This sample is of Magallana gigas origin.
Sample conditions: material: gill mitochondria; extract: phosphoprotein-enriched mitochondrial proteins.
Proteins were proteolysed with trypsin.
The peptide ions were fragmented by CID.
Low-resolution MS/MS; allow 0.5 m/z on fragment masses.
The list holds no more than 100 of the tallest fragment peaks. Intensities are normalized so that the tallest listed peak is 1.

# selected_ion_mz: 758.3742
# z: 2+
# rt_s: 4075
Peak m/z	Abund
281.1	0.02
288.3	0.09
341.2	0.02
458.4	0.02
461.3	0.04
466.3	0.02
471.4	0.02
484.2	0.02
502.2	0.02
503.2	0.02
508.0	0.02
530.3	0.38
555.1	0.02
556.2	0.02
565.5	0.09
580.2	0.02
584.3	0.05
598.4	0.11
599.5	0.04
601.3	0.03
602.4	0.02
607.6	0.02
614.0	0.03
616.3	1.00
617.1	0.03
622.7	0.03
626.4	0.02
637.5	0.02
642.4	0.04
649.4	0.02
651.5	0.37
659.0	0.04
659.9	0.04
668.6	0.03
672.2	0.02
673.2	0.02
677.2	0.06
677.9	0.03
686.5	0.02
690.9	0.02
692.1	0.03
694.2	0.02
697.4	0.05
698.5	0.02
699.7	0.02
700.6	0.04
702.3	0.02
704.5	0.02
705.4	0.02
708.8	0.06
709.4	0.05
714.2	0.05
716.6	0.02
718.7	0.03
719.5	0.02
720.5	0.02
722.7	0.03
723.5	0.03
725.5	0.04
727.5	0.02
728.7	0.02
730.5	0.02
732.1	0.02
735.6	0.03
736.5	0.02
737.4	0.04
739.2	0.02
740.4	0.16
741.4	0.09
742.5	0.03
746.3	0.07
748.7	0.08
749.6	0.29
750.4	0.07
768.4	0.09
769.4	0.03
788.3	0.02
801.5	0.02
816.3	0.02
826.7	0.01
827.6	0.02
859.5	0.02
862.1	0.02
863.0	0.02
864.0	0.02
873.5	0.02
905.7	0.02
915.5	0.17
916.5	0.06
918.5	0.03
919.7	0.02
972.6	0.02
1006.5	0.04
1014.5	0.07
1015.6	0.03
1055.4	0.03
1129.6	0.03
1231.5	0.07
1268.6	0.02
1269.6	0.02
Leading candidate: VDGN[Deamidated]DVFAVHNVTK
ID confidence: very high
Monoisotopic mass: 1514.7365 Da; Precursor error: -1.8 ppm; Intensity explained: 31%; Bond coverage: 9 of 13; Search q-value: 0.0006
Interpreted peaks: 461.3 -> y(4), 598.4 -> y(5), 697.4 -> y(6), 768.4 -> y(7), 915.5 -> y(8), 1014.5 -> y(9), 1129.6 -> y(10), 565.5 -> y(10)(2+), 651.5 -> y(12)(2+), 502.2 -> b(5), 601.3 -> b(6), 918.5 -> b(9), 1055.4 -> b(10), 1268.6 -> b(12), 584.3 -> b(6)-17, 749.6 -> precursor-18(2+), 599.5 -> y(5) 13C, 602.4 -> b(6) 13C, 698.5 -> y(6) 13C, 769.4 -> y(7) 13C, 916.5 -> y(8) 13C, 1015.6 -> y(9) 13C, 1269.6 -> b(12) 13C